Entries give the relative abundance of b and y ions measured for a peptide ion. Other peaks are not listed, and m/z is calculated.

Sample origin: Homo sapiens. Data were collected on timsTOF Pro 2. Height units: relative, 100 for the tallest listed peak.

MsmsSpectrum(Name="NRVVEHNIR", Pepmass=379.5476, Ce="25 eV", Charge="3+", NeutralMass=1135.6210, mz_array=np.array([271.151, 288.203, 370.220, 402.246, 425.220, 469.288, 511.796, 539.305, 598.331, 668.347, 767.416]), intensity_array=np.array([88, 49, 67, 61, 86, 57, 94, 88, 100, 80, 22]), ion=["b2", "y2", "b3", "y3", "b7++", "b4", "y8++", "y4", "b5", "y5", "y6"])

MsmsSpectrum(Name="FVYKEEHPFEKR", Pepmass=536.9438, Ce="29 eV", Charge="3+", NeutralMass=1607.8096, mz_array=np.array([303.214, 338.692, 407.222, 432.257, 538.302, 579.325, 600.312, 676.378, 681.844, 731.378, 813.437, 933.446, 942.479, 1071.522, 1199.617]), intensity_array=np.array([53, 84, 100, 54, 75, 52, 33, 54, 46, 78, 100, 20, 30, 11, 28]), ion=["y2", "y5++", "y6++", "y3", "b4", "y4", "y9++", "y5", "y10++", "y11++", "y6", "b7", "y7", "y8", "y9"])

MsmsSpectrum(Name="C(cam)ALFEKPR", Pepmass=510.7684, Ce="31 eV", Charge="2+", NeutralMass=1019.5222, mz_array=np.array([232.075, 272.172, 345.159, 400.267, 492.228, 529.309, 676.378, 789.462, 860.499]), intensity_array=np.array([78, 74, 62, 49, 73, 46, 100, 60, 76]), ion=["b2", "y2", "b3", "y3", "b4", "y4", "y5", "y6", "y7"])

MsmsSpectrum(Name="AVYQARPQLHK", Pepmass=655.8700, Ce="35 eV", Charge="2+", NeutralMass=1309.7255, mz_array=np.array([778.468, 849.505, 914.484, 977.564, 1027.568]), intensity_array=np.array([44, 37, 100, 81, 20]), ion=["y6", "y7", "b8", "y8", "b9"])

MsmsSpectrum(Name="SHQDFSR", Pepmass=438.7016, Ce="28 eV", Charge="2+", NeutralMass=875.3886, mz_array=np.array([225.098, 262.151, 353.157, 409.219, 468.184, 524.246, 615.252, 652.305]), intensity_array=np.array([19, 26, 28, 25, 7, 30, 13, 100]), ion=["b2", "y2", "b3", "y3", "b4", "y4", "b5", "y5"])

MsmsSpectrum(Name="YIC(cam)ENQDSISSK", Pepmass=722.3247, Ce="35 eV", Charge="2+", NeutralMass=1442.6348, mz_array=np.array([277.155, 321.177, 434.261, 437.185, 521.293, 566.228, 636.320, 764.378, 808.329, 878.421, 923.356, 1007.464, 1010.388, 1167.495, 1280.579]), intensity_array=np.array([61, 100, 24, 72, 72, 49, 82, 69, 11, 66, 40, 75, 12, 66, 24]), ion=["b2", "y3", "y4", "b3", "y5", "b4", "y6", "y7", "b6", "y8", "b7", "y9", "b8", "y10", "y11"])